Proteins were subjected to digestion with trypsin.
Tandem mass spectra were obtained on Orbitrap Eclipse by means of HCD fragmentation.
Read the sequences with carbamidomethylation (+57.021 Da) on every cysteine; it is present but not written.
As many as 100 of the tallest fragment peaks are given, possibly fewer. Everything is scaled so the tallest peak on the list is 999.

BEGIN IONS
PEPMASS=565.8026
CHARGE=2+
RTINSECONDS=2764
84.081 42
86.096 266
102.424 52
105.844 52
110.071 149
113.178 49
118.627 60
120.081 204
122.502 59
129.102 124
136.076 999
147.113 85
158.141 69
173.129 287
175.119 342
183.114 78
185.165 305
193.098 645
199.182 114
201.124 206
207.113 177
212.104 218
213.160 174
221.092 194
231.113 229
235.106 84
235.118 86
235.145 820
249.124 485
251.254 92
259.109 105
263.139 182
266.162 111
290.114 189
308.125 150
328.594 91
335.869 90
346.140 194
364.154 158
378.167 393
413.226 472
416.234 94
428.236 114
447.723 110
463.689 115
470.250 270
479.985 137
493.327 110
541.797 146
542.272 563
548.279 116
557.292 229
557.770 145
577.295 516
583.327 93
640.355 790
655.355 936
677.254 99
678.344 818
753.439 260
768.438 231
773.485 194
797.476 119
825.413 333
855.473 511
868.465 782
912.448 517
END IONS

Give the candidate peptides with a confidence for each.
YVDLGLGTHR [0.99]

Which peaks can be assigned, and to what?
136.076  immonium Y
235.145  a2
640.355  y6
868.465  y8
413.226  y3
378.167  b3
175.119  y1
470.250  y4
86.096  immonium L/I
753.439  y7
557.292  precursor-NH3 2+
263.139  b2
110.071  immonium H
548.279  b5
583.327  y5
Likely interfering peptide: GYSFTTTAER/2 at m/z 566.77, with b2 221.092, b3 308.125, y5 577.295, y6 678.344, y7 825.413, y8 912.448